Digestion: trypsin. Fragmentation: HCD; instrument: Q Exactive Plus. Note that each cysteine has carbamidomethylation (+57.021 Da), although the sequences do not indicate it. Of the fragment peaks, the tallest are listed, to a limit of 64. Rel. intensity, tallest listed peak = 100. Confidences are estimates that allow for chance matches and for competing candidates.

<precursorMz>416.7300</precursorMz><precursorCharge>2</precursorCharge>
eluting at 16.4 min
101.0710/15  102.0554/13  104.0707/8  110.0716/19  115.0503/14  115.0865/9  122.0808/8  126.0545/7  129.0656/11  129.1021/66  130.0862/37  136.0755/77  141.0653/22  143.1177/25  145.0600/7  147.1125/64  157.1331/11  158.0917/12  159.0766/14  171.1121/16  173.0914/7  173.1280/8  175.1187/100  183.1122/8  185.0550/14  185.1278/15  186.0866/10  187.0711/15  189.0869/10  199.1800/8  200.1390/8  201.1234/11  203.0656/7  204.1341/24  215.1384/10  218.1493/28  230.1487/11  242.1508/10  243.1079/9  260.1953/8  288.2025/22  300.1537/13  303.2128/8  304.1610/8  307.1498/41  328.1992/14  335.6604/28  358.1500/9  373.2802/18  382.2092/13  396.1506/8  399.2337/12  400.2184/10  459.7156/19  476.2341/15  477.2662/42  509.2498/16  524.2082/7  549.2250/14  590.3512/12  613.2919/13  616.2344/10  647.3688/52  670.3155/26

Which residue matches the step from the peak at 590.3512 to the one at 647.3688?
The gap is 57.0176, which matches glycine (G), residue mass 57.0215.

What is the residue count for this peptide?
Residue count: 10.

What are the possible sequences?
GGAGLGSSVK (0.99)

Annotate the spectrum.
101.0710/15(?)  102.0554/13(?)  104.0707/8(?)  110.0716/19(?)  115.0503/14(b2)  115.0865/9(?)  122.0808/8(?)  126.0545/7(?)  129.0656/11(?)  129.1021/66(y1-H2O)  130.0862/37(y1-NH3)  136.0755/77(?)  141.0653/22(?)  143.1177/25(?)  145.0600/7(?)  147.1125/64(y1)  157.1331/11(?)  158.0917/12(a3)  159.0766/14(?)  171.1121/16(?)  173.0914/7(?)  173.1280/8(?)  175.1187/100(?)  183.1122/8(?)  185.0550/14(?)  185.1278/15(?)  186.0866/10(b3)  187.0711/15(?)  189.0869/10(?)  199.1800/8(?)  200.1390/8(?)  201.1234/11(?)  203.0656/7(?)  204.1341/24(?)  215.1384/10(?)  218.1493/28(?)  230.1487/11(?)  242.1508/10(internal-AGL)  243.1079/9(b4)  260.1953/8(?)  288.2025/22(?)  300.1537/13(?)  303.2128/8(?)  304.1610/8(?)  307.1498/41(?)  328.1992/14(?)  335.6604/28(?)  358.1500/9(?)  373.2802/18(?)  382.2092/13(?)  396.1506/8(?)  399.2337/12(?)  400.2184/10(?)  459.7156/19(?)  476.2341/15(?)  477.2662/42(y5)  509.2498/16(?)  524.2082/7(?)  549.2250/14(?)  590.3512/12(y6)  613.2919/13(?)  616.2344/10(?)  647.3688/52(y7)  670.3155/26(?)

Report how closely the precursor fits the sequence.
Against the calculated m/z of 416.7298, the error is +0.5 ppm.

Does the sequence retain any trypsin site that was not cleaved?
Missed cleavages: none.

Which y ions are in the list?
y1, y5, y6 and y7.